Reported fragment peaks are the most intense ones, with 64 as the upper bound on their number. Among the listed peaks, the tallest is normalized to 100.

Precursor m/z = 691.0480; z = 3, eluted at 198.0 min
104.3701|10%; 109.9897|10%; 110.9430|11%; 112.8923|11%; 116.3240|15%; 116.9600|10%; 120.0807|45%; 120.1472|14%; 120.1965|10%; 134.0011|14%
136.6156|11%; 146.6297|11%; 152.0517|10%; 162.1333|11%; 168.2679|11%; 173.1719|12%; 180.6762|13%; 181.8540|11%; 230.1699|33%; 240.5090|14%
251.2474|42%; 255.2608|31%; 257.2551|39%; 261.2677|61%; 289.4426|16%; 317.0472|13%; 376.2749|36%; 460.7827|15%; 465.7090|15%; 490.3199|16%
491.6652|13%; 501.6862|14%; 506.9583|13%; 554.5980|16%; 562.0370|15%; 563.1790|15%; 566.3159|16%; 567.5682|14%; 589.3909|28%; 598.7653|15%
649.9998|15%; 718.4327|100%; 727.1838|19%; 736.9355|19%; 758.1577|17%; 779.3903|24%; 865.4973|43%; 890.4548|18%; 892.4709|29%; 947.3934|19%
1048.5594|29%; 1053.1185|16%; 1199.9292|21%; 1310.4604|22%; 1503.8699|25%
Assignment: [TMT6plex]-IFVEFNSIIDC[Carbamidomethyl]QK[TMT6plex]
Probability correct: 0.99
Competing matches: n/a
Formula: C89[13C]8H153N19[15N]2O26S | Calculated monoisotopic mass: 2070.1225 Da | Mass error: -0.2 ppm | Matched intensity: 33% | Bonds covered: 7 of 12 | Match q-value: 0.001 | Species: Mytilus galloprovincialis | Measured neutral mass: 2070.122 Da
Assignments:
ion	m/z
b4	718.43
imm F	120.08
b5	865.50
y1	376.27
cleaved tag	230.17
b7-H2O	1048.56
y5	892.47
b3	589.39
y4	779.39
b2	490.32

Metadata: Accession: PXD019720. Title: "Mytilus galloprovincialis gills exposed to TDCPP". Source species: Mytilus galloprovincialis. Conditions of this sample: run type: fraction series; material: gills; mixed conditions: control, solvent control (acetone) and TDCPP 10 µg/L at 7 and 28 days; extract: high pH reversed-phase peptide fraction; fraction: fraction 6. The proteins underwent trypsin digestion. Data acquired on LTQ Orbitrap Elite.